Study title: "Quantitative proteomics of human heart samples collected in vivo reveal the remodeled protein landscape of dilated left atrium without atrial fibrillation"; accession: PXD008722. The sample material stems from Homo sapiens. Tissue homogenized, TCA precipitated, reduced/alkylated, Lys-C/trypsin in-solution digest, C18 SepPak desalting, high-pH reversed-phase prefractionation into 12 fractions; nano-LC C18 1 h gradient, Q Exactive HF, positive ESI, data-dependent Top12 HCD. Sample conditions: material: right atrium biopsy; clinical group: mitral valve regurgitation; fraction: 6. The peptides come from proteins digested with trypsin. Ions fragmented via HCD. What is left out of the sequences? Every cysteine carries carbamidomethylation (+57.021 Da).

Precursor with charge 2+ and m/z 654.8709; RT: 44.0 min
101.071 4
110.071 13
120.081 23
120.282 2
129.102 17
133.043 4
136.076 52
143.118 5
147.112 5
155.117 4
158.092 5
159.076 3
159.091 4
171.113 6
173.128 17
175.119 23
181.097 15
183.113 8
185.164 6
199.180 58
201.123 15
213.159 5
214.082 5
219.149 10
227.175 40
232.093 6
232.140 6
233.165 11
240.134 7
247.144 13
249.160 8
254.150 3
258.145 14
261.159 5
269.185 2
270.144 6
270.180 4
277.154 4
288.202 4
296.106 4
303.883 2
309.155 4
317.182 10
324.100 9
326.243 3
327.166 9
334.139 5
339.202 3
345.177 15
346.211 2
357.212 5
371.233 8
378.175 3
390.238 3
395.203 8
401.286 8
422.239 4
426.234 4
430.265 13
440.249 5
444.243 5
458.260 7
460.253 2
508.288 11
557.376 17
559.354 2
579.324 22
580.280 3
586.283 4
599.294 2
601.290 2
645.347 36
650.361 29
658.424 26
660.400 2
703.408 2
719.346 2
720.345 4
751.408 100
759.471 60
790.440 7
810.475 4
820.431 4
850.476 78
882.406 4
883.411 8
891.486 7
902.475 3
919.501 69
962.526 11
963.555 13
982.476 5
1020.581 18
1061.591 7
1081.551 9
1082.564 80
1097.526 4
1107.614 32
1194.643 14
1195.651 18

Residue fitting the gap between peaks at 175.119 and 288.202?
Subtraction gives 113.083, which matches the residue mass of leucine or isoleucine (L/I) (113.084).

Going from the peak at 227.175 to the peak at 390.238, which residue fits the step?
Spacing 163.063 -> tyrosine (Y), residue mass 163.063.

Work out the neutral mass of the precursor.
By the relation M = (m/z − 1.00728) × 2, M is 1307.727 Da.

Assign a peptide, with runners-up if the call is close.
1. LLYCTTGVLLR: 0.99

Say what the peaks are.
175.119 y1, 288.202 y2, 401.286 y3, 557.376 y5, 658.424 y6, 759.471 y7, 919.501 y8, 460.253 y8^2, 1082.564 y9, 1195.651 y10, 227.175 b2, 390.238 b3, 158.092 y1-NH3, 371.233 y7-H2O^2, 902.475 y8-NH3, 199.180 a2, 240.134 internal TGV-H2O, 258.145 internal TGV, 270.180 internal GVL, 326.243 internal VLL, 133.043 immonium C(cam), 136.076 immonium Y
Probable second peptide in the scan: LSSGLVTAALYGR [z=2] - 201.123 b2, 232.140 y2, 345.177 b4, 395.203 y3, 458.260 b5, 508.288 y4, 579.324 y5, 650.361 y6, 751.408 y7, 850.476 y8, 963.555 y9, 1020.581 y10, 1107.614 y11, 1194.643 y12